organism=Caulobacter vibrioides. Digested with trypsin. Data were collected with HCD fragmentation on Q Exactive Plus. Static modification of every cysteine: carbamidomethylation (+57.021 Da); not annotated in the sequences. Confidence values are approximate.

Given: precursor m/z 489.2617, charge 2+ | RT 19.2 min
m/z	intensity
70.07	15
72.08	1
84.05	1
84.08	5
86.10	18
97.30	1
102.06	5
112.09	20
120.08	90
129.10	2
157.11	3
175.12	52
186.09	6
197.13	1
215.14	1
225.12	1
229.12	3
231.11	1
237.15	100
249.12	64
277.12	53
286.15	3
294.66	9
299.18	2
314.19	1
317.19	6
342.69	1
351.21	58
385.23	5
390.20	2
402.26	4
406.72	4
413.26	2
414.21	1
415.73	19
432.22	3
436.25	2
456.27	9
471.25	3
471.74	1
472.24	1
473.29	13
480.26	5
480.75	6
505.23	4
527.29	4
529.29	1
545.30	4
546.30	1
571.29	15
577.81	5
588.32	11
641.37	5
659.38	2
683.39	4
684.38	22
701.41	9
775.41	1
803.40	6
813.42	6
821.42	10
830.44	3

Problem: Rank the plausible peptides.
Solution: FELDAARR 99%

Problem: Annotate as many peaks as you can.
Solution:
| m/z | ion |
|---|---|
| 237.15 | y4^2 |
| 120.08 | F immonium |
| 249.12 | a2 |
| 351.21 | y6^2 |
| 277.12 | b2 |
| 175.12 | y1 |
| 684.38 | y6-17 |
| 112.09 | R-17 immonium |
| 415.73 | y7^2 |
| 86.10 | L/I immonium |
| 571.29 | y5-17 |
| 473.29 | y4 |
| 588.32 | y5 |
| 294.66 | y5^2 |
| 456.27 | y4-17 |
| 701.41 | y6 |
| 813.42 | y7-17 |
| 480.75 | precursor-17^2 |
| 803.40 | b7 |
| 102.06 | E immonium |
| 385.23 | y3-17 |
| 480.26 | precursor-18^2 |
| 406.72 | y7-18^2 |
| 505.23 | b4 |
| 683.39 | y6-18 |
| 402.26 | y3 |
| 286.15 | y5-17^2 |
| 229.12 | internal LD |
| 830.44 | y7 |
| 157.11 | y1-18 |
| 299.18 | internal AAR |
| 390.20 | b3 |
| 414.21 | internal DAAR |
| 775.41 | a7 |
| 314.19 | y2-17 |
| 342.69 | y6-17^2 |
| 84.05 | E-18 immonium |

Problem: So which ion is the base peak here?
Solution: For m/z 237.15, the assignment is y4^2: the last 4 residues (AARR), charge 2+.

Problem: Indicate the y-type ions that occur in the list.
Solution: y1, y3, y4, y5, y6 and y7.

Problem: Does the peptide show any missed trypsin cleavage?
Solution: 1; cleavage was missed after R7.

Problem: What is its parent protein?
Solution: Soluble lytic murein transglycosylase SdpA (sdpA, A0A0H3C7P1), residues 105 to 112.